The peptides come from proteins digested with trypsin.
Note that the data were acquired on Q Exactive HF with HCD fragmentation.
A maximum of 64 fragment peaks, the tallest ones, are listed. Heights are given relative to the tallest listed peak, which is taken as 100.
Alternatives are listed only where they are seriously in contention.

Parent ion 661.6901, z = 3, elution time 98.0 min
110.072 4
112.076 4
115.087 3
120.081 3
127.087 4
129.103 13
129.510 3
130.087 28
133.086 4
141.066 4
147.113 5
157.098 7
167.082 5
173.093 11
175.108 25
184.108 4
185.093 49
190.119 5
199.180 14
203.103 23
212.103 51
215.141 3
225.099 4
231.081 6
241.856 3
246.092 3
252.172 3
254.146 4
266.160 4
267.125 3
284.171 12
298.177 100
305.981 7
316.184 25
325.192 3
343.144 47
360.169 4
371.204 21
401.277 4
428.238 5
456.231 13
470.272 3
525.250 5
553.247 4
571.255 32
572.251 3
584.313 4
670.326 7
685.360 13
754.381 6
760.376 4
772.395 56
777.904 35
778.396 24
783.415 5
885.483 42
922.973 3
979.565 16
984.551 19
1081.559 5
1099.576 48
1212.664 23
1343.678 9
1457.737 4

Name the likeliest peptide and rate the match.
TTLIPNMLDVLSTNVSHK (0.99)

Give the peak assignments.
H immonium at 110.07; y1-H2O at 129.10; y1-NH3 at 130.09; y1 at 147.11; a2 at 175.11; internal PN-CO at 184.11; b2-H2O at 185.09; b2 at 203.10; internal PN at 212.10; internal TL at 215.14; internal SH at 225.10; internal NM at 246.09; y2-H2O at 266.16; y2 at 284.17; b3-H2O at 298.18; b3 at 316.18; internal PNM at 343.14; y3 at 371.20; internal IPNM at 456.23; y4 at 470.27; internal PNMLD at 571.26; y5 at 584.31; internal PNMLDV at 670.33; y6 at 685.36; b7-NH3 at 754.38; y7 at 772.40; y14²⁺ at 777.90; y8 at 885.48; y9 at 984.55; b10-NH3 at 1081.56; y10 at 1099.58; y11 at 1212.66; y12 at 1343.68; y13 at 1457.74